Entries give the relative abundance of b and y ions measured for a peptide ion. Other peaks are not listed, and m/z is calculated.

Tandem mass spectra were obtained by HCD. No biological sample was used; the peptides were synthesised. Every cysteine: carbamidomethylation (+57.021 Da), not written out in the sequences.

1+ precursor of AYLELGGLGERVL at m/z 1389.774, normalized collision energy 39
MZ = 231.170; i = 0.05; ann = y2
MZ = 235.108; i = 1.00; ann = b2
MZ = 348.192; i = 0.63; ann = b3
MZ = 387.271; i = 0.33; ann = y3
MZ = 477.234; i = 0.34; ann = b4
MZ = 516.314; i = 0.04; ann = y4
MZ = 573.336; i = 0.08; ann = y5
MZ = 590.318; i = 0.05; ann = b5
MZ = 647.340; i = 0.03; ann = b6
MZ = 686.420; i = 0.04; ann = y6
MZ = 704.361; i = 0.09; ann = b7
MZ = 743.441; i = 0.05; ann = y7
MZ = 800.462; i = 0.18; ann = y8
MZ = 817.445; i = 0.03; ann = b8
MZ = 913.547; i = 0.33; ann = y9
MZ = 1042.589; i = 0.04; ann = y10
MZ = 1155.673; i = 0.03; ann = y11
MZ = 1159.611; i = 0.16; ann = b11
MZ = 1258.679; i = 0.05; ann = b12

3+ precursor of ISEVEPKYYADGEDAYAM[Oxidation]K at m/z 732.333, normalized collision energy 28
MZ = 147.113; i = 0.06; ann = y1
MZ = 201.123; i = 0.55; ann = b2
MZ = 294.148; i = 0.19; ann = y2
MZ = 330.166; i = 0.27; ann = b3
MZ = 365.185; i = 0.24; ann = y3
MZ = 429.234; i = 0.15; ann = b4
MZ = 450.692; i = 0.03; ann = y8²⁺
MZ = 508.205; i = 0.05; ann = y9²⁺
MZ = 528.249; i = 0.26; ann = y4
MZ = 558.277; i = 0.13; ann = b5
MZ = 599.286; i = 0.29; ann = y5
MZ = 648.311; i = 0.03; ann = b11²⁺
MZ = 676.822; i = 0.01; ann = b12²⁺
MZ = 714.313; i = 0.44; ann = y6
MZ = 770.835; i = 0.07; ann = y13²⁺
MZ = 798.857; i = 0.02; ann = b14²⁺
MZ = 819.361; i = 1.00; ann = y14²⁺
MZ = 834.375; i = 0.03; ann = b15²⁺
MZ = 843.355; i = 0.18; ann = y7
MZ = 883.883; i = 0.22; ann = y15²⁺
MZ = 900.377; i = 0.37; ann = y8
MZ = 933.417; i = 0.37; ann = y16²⁺
MZ = 946.488; i = 0.10; ann = b8
MZ = 997.938; i = 0.53; ann = y17²⁺
MZ = 1015.404; i = 0.33; ann = y9
MZ = 1041.454; i = 0.95; ann = y18²⁺
MZ = 1086.441; i = 0.18; ann = y10
MZ = 1109.551; i = 0.06; ann = b9
MZ = 1180.589; i = 0.06; ann = b10
MZ = 1249.504; i = 0.11; ann = y11
MZ = 1295.615; i = 0.04; ann = b11
MZ = 1352.637; i = 0.01; ann = b12
MZ = 1412.568; i = 0.07; ann = y12

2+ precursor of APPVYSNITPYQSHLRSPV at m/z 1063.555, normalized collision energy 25
MZ = 169.097; i = 0.22; ann = b2
MZ = 365.218; i = 0.26; ann = b4
MZ = 458.272; i = 0.19; ann = y4
MZ = 528.282; i = 0.32; ann = b5
MZ = 571.356; i = 0.13; ann = y5
MZ = 615.314; i = 0.11; ann = b6
MZ = 708.415; i = 0.09; ann = y6
MZ = 729.357; i = 0.11; ann = b7
MZ = 795.447; i = 0.16; ann = y7
MZ = 842.441; i = 0.48; ann = b8
MZ = 881.450; i = 0.14; ann = y15²⁺
MZ = 912.973; i = 0.20; ann = b16²⁺
MZ = 923.506; i = 0.05; ann = y8
MZ = 943.488; i = 0.37; ann = b9
MZ = 956.489; i = 0.27; ann = b17²⁺
MZ = 979.510; i = 0.29; ann = y17²⁺
MZ = 1005.016; i = 0.05; ann = b18²⁺
MZ = 1028.036; i = 0.70; ann = y18²⁺
MZ = 1183.622; i = 1.00; ann = y10
MZ = 1284.670; i = 0.58; ann = y11
MZ = 1397.754; i = 0.10; ann = y12
MZ = 1511.797; i = 0.10; ann = y13
MZ = 1598.828; i = 0.20; ann = y14
MZ = 1761.892; i = 0.08; ann = y15

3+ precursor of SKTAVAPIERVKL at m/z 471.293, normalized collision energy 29
MZ = 132.102; i = 0.61; ann = y1
MZ = 216.134; i = 0.72; ann = b2
MZ = 258.187; i = 0.02; ann = y4²⁺
MZ = 260.197; i = 0.11; ann = y2
MZ = 279.666; i = 0.02; ann = b6²⁺
MZ = 317.182; i = 0.10; ann = b3
MZ = 328.192; i = 0.03; ann = b7²⁺
MZ = 388.219; i = 0.08; ann = b4
MZ = 427.777; i = 1.00; ann = y7²⁺
MZ = 463.295; i = 0.51; ann = y8²⁺
MZ = 487.287; i = 0.14; ann = b5
MZ = 512.829; i = 0.19; ann = y9²⁺
MZ = 515.366; i = 0.06; ann = y4
MZ = 548.348; i = 0.22; ann = y10²⁺
MZ = 558.325; i = 0.24; ann = b6
MZ = 598.872; i = 0.60; ann = y11²⁺
MZ = 640.888; i = 0.05; ann = b12²⁺
MZ = 644.409; i = 0.29; ann = y5
MZ = 757.493; i = 0.19; ann = y6
MZ = 854.546; i = 0.94; ann = y7
MZ = 925.583; i = 0.29; ann = y8
MZ = 1024.651; i = 0.07; ann = y9

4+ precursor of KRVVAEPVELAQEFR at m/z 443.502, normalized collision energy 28
MZ = 175.119; i = 0.07; ann = y1
MZ = 290.148; i = 0.06; ann = y4²⁺
MZ = 322.187; i = 0.20; ann = y2
MZ = 325.666; i = 0.05; ann = y5²⁺
MZ = 342.214; i = 0.07; ann = b6²⁺
MZ = 390.740; i = 0.24; ann = b7²⁺
MZ = 440.274; i = 0.31; ann = b8²⁺
MZ = 451.230; i = 0.34; ann = y3
MZ = 483.340; i = 0.02; ann = b4
MZ = 504.795; i = 1.00; ann = b9²⁺
MZ = 554.377; i = 0.02; ann = b5
MZ = 561.338; i = 0.42; ann = b10²⁺
MZ = 579.289; i = 0.60; ann = y4
MZ = 596.856; i = 0.08; ann = b11²⁺
MZ = 650.326; i = 0.24; ann = y5
MZ = 683.420; i = 0.12; ann = b6
MZ = 763.410; i = 0.05; ann = y6
MZ = 879.541; i = 0.02; ann = b8
MZ = 892.452; i = 0.02; ann = y7
MZ = 1008.584; i = 0.05; ann = b9

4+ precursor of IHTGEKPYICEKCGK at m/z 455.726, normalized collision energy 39
MZ = 147.113; i = 0.21; ann = y1
MZ = 204.134; i = 0.27; ann = y2
MZ = 246.634; i = 0.02; ann = y4²⁺
MZ = 251.150; i = 1.00; ann = b2
MZ = 347.191; i = 0.02; ann = b9³⁺
MZ = 352.198; i = 0.10; ann = b3
MZ = 364.165; i = 0.82; ann = y3
MZ = 382.208; i = 0.02; ann = b7²⁺
MZ = 385.516; i = 0.12; ann = y9³⁺
MZ = 391.170; i = 0.18; ann = y6²⁺
MZ = 409.219; i = 0.05; ann = b4
MZ = 447.712; i = 0.18; ann = y7²⁺
MZ = 463.740; i = 0.04; ann = b8²⁺
MZ = 492.260; i = 0.43; ann = y4
MZ = 529.244; i = 0.22; ann = y8²⁺
MZ = 538.262; i = 0.07; ann = b5
MZ = 577.770; i = 0.31; ann = y9²⁺
MZ = 621.302; i = 0.28; ann = y5
MZ = 641.818; i = 0.06; ann = y10²⁺
MZ = 666.357; i = 0.03; ann = b6
MZ = 781.333; i = 0.95; ann = y6
MZ = 785.374; i = 0.03; ann = y13²⁺
MZ = 894.417; i = 0.43; ann = y7
MZ = 1057.480; i = 0.19; ann = y8
MZ = 1154.533; i = 0.17; ann = y9

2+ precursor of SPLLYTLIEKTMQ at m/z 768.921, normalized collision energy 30
MZ = 147.076; i = 0.39; ann = y1
MZ = 185.092; i = 0.23; ann = b2
MZ = 278.117; i = 0.14; ann = y2
MZ = 298.176; i = 1.00; ann = b3
MZ = 411.260; i = 0.49; ann = b4
MZ = 507.260; i = 0.24; ann = y4
MZ = 574.324; i = 0.14; ann = b5
MZ = 636.302; i = 0.30; ann = y5
MZ = 675.371; i = 0.10; ann = b6
MZ = 725.405; i = 0.06; ann = y12²⁺
MZ = 749.386; i = 0.29; ann = y6
MZ = 788.455; i = 0.06; ann = b7
MZ = 862.470; i = 0.18; ann = y7
MZ = 901.539; i = 0.06; ann = b8
MZ = 963.518; i = 0.32; ann = y8
MZ = 1126.581; i = 0.34; ann = y9
MZ = 1239.665; i = 0.18; ann = y10
MZ = 1259.725; i = 0.06; ann = b11

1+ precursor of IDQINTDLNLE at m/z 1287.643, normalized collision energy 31
MZ = 229.118; i = 0.14; ann = b2
MZ = 261.145; i = 0.04; ann = y2
MZ = 357.177; i = 1.00; ann = b3
MZ = 375.187; i = 0.04; ann = y3
MZ = 470.261; i = 0.21; ann = b4
MZ = 584.304; i = 0.10; ann = b5
MZ = 685.352; i = 0.07; ann = b6
MZ = 800.378; i = 0.23; ann = b7
MZ = 913.463; i = 0.07; ann = b8
MZ = 1027.505; i = 0.06; ann = b9
MZ = 1140.589; i = 0.06; ann = b10

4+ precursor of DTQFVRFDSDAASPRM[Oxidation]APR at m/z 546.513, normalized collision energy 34
MZ = 175.119; i = 0.71; ann = y1
MZ = 217.082; i = 0.36; ann = b2
MZ = 272.172; i = 0.58; ann = y2
MZ = 343.209; i = 0.04; ann = y3
MZ = 345.140; i = 0.10; ann = b3
MZ = 372.203; i = 0.04; ann = y6²⁺
MZ = 415.719; i = 0.07; ann = y7²⁺
MZ = 451.237; i = 0.14; ann = y8²⁺
MZ = 486.756; i = 0.67; ann = y9²⁺
MZ = 490.244; i = 0.04; ann = y4
MZ = 492.209; i = 0.03; ann = b4
MZ = 531.591; i = 0.26; ann = y14³⁺
MZ = 544.269; i = 0.15; ann = y10²⁺
MZ = 564.614; i = 0.45; ann = y15³⁺
MZ = 587.785; i = 0.29; ann = y11²⁺
MZ = 613.637; i = 1.00; ann = y16³⁺
MZ = 645.299; i = 0.11; ann = y12²⁺
MZ = 656.323; i = 0.74; ann = y17³⁺
MZ = 718.833; i = 0.10; ann = y13²⁺

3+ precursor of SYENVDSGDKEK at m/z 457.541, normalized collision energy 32
MZ = 147.113; i = 0.21; ann = y1
MZ = 251.103; i = 0.34; ann = b2
MZ = 276.155; i = 0.10; ann = y2
MZ = 332.169; i = 0.21; ann = y6²⁺
MZ = 380.145; i = 0.07; ann = b3
MZ = 389.682; i = 0.10; ann = y7²⁺
MZ = 404.250; i = 0.24; ann = y3
MZ = 439.217; i = 0.10; ann = y8²⁺
MZ = 494.188; i = 0.07; ann = b4
MZ = 496.238; i = 0.17; ann = y9²⁺
MZ = 519.277; i = 0.07; ann = y4
MZ = 560.759; i = 0.14; ann = y10²⁺
MZ = 576.299; i = 0.31; ann = y5
MZ = 593.257; i = 0.03; ann = b5
MZ = 663.331; i = 0.66; ann = y6
MZ = 778.358; i = 1.00; ann = y7
MZ = 877.426; i = 0.28; ann = y8
MZ = 991.469; i = 0.07; ann = y9

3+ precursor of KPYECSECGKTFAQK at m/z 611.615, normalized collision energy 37
MZ = 147.113; i = 1.00; ann = y1
MZ = 226.155; i = 0.52; ann = b2
MZ = 275.171; i = 0.48; ann = y2
MZ = 346.208; i = 0.37; ann = y3
MZ = 389.218; i = 0.15; ann = b3
MZ = 390.224; i = 0.19; ann = y7²⁺
MZ = 470.239; i = 0.15; ann = y8²⁺
MZ = 493.277; i = 0.52; ann = y4
MZ = 518.261; i = 0.26; ann = b4
MZ = 594.325; i = 0.78; ann = y5
MZ = 658.292; i = 0.41; ann = y11²⁺
MZ = 678.292; i = 0.22; ann = b5
MZ = 722.813; i = 0.44; ann = y12²⁺
MZ = 744.318; i = 0.15; ann = b12²⁺
MZ = 765.324; i = 0.26; ann = b6
MZ = 779.441; i = 0.52; ann = y7
MZ = 804.345; i = 0.41; ann = y13²⁺
MZ = 843.866; i = 0.15; ann = b14²⁺
MZ = 852.871; i = 0.41; ann = y14²⁺
MZ = 894.366; i = 0.59; ann = b7
MZ = 939.472; i = 0.48; ann = y8
MZ = 1054.397; i = 0.22; ann = b8
MZ = 1111.418; i = 0.37; ann = b9
MZ = 1155.546; i = 0.30; ann = y10
MZ = 1315.577; i = 0.30; ann = y11
MZ = 1444.620; i = 0.22; ann = y12

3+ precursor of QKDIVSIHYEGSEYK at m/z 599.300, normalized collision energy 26
MZ = 147.113; i = 0.17; ann = y1
MZ = 310.176; i = 0.61; ann = y2
MZ = 461.261; i = 0.09; ann = b8²⁺
MZ = 506.722; i = 0.48; ann = y8²⁺
MZ = 563.264; i = 0.09; ann = y9²⁺
MZ = 583.272; i = 0.13; ann = y5
MZ = 606.780; i = 0.57; ann = y10²⁺
MZ = 656.314; i = 0.70; ann = y11²⁺
MZ = 712.315; i = 0.22; ann = y6
MZ = 712.856; i = 0.22; ann = y12²⁺
MZ = 743.862; i = 0.09; ann = b13²⁺
MZ = 770.370; i = 1.00; ann = y13²⁺
MZ = 834.417; i = 0.09; ann = y14²⁺
MZ = 875.378; i = 0.52; ann = y7
MZ = 1012.437; i = 0.22; ann = y8
MZ = 1212.553; i = 0.09; ann = y10